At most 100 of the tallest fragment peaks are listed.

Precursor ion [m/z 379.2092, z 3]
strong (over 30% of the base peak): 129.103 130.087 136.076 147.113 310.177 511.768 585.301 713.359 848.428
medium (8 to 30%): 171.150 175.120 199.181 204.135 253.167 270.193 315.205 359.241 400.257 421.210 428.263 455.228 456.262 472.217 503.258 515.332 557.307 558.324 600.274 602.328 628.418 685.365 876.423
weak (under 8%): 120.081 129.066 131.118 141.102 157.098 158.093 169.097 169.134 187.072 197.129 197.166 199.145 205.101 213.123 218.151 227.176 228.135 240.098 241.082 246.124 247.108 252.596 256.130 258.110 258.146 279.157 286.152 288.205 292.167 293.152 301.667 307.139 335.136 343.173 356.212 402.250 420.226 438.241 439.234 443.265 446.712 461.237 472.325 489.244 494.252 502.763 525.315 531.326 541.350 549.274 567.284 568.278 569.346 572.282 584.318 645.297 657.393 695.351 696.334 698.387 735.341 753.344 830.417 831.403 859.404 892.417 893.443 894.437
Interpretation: KYEQEVALR [near certain]
Precursor error: +2.2 ppm; Intensity explained: 18%; Cleavages seen: 6 of 8; Observed mass: 1134.606 Da
Labelled peaks: 136.076 (Imm-Y), 848.428 (b_7), 175.120 (y_1), 421.210 (b_3), 270.193 (y_2-H2O), 359.241 (y_3), 831.403 (b_7-NH3), 292.167 (b_2), 288.205 (y_2), 569.346 (y_5-H2O), 698.387 (y_6-NH3), 830.417 (b_7-H2O), 158.093 (y_1-NH3), 549.274 (b_4)

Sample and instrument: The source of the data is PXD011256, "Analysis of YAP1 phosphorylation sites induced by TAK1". The sample was prepared from Homo sapiens. Experimental condition: strain: HEK293T; material: cells; genotype: Flag-YAP with HA-TAK1 overexpression; extract: anti-Flag immunoprecipitate (YAP). Enzymatic digestion was performed using trypsin. Precursors were fragmented using HCD; instrument: LTQ Orbitrap Elite.